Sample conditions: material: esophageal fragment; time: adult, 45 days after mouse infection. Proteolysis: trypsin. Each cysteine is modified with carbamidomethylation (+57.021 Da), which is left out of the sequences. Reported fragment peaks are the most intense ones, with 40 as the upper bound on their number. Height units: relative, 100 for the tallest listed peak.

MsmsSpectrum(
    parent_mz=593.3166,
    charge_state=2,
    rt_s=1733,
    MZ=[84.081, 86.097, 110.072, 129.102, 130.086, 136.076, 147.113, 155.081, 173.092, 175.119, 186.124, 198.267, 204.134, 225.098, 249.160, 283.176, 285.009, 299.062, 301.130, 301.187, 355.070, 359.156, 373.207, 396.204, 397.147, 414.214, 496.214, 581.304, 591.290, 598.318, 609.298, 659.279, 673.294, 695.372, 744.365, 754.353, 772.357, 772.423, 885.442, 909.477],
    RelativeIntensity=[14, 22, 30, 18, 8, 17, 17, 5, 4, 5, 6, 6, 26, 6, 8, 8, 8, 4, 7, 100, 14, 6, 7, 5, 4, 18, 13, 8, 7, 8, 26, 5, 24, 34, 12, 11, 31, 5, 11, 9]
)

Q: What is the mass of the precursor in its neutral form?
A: Mass (neutral) 1184.619 Da, computed as (m/z − 1.00728) × 2.

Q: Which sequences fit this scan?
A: IYHSGDVIPGK (0.99)

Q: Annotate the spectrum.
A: y1 = 147.113; y2 = 204.134; y3 = 301.187; y8 = 772.423; y9 = 909.477; b3 = 414.214; b6 = 673.294; b7 = 772.357; b8 = 885.442; y1-H2O = 129.102; y1-NH3 = 130.086; y2-H2O = 186.124; y3-H2O = 283.176; b3-H2O = 396.204; b7-H2O = 754.353; a2 = 249.160; a7 = 744.365; internal PG = 155.081; internal HS = 225.098; internal YH = 301.130; internal SGDV = 359.156; internal HSGD = 397.147; imm. K-NH3 = 84.081; imm. L/I = 86.097; imm. H = 110.072; imm. Y = 136.076

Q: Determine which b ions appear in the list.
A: b3, b6, b7 and b8.

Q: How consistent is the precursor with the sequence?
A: A theoretical m/z of 593.3168 puts the error at -0.3 ppm.